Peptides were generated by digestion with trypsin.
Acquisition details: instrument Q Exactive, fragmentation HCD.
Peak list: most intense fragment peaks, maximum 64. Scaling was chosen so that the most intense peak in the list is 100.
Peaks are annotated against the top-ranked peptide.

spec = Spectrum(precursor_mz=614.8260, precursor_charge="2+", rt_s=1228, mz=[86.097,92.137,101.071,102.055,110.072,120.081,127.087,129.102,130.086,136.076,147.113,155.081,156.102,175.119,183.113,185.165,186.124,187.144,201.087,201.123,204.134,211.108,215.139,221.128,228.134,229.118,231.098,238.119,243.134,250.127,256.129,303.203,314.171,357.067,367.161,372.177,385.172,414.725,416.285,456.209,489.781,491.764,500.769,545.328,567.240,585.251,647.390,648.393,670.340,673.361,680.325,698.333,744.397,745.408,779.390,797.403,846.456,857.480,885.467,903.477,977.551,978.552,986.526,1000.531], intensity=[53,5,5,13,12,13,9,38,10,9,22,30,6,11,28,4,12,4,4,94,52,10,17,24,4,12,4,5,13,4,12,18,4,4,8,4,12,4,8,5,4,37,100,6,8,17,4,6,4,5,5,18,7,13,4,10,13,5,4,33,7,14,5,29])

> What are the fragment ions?
y(1) +K 147.113
y(2) +G 204.134
y(3) +V 303.203
y(4) +I 416.285
y(5) +E 545.328
y(7) +EA 745.408
y(8) +T 846.456
y(9) +G 903.477
y(10) +P 1000.531
y(10)^2 500.769
b(2) +EV 229.118
y(1)-H2O 129.102
y(1)-NH3 130.086
y(2)-H2O 186.124
y(8)-H2O^2 414.725
y(9)-H2O 885.467
y(10)-H2O^2 491.764
b(2)-H2O 211.108
a(1) 102.055
a(2) 201.123
int. PG-CO 127.087
int. PG 155.081
int. EA 201.087
int. EI-CO 215.139
int. TE 231.098
int. PGT-H2O 238.119
int. EI 243.134
int. PGT 256.129
int. AEI 314.171
int. PGTE 385.172
int. PGTEA 456.209
int. PGTEAE 585.251
L/I immonium 86.097

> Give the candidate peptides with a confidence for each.
EVPGTEAEIVGK - 0.99

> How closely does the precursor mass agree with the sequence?
The computed m/z is 614.8246; the error is therefore +2.2 ppm.